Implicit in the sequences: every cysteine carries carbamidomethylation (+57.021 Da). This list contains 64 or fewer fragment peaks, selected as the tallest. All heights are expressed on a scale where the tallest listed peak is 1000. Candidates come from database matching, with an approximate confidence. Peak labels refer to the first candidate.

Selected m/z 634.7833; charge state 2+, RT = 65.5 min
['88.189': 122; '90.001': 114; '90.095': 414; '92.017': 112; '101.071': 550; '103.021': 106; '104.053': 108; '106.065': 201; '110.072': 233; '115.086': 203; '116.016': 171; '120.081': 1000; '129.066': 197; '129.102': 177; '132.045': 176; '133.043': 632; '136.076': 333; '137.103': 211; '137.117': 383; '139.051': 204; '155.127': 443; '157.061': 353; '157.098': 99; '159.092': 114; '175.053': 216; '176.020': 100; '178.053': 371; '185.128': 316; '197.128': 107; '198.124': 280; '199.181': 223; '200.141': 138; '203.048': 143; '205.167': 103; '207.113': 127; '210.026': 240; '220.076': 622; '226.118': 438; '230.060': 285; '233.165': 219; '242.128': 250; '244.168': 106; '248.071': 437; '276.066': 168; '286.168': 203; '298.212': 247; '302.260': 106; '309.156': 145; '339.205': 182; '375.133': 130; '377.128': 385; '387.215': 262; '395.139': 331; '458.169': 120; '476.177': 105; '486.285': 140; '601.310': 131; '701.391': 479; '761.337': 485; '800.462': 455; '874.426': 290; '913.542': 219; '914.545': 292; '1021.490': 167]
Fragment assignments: 155.127 = y1 +K[Label:13C(6)15N(2)], 286.168 = y2 +M, 387.215 = y3 +T, 486.285 = y4 +V, 601.310 = y5 +D, 761.337 = y6 +C, 874.426 = y7 +L, 1021.490 = y8 +F, 248.071 = b2 +CS, 395.139 = b3 +F, 137.117 = y1-H2O, 230.060 = b2-H2O, 377.128 = b3-H2O, 133.043 = a1, 220.076 = a2, 375.133 = int(CDV), 104.053 = M immonium, 120.081 = F immonium
Candidate: CSFLCDVTMK[Label:13C(6)15N(2)]
Confidence in the match: 0.99
Modified residues: a heavy SILAC label on K10
Theoretical neutral mass: 1267.5491 Da
Mass error: +2.4 ppm
Explained intensity: 39%
Cleavages seen: 8 of 9
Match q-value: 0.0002
Protein's organism: Homo sapiens
Observed mass: 1267.552 Da
Stretches of unproven order: C1-S2

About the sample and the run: Sample species: Homo sapiens. Peptides were produced with trypsin as the protease. Instrument | Q Exactive.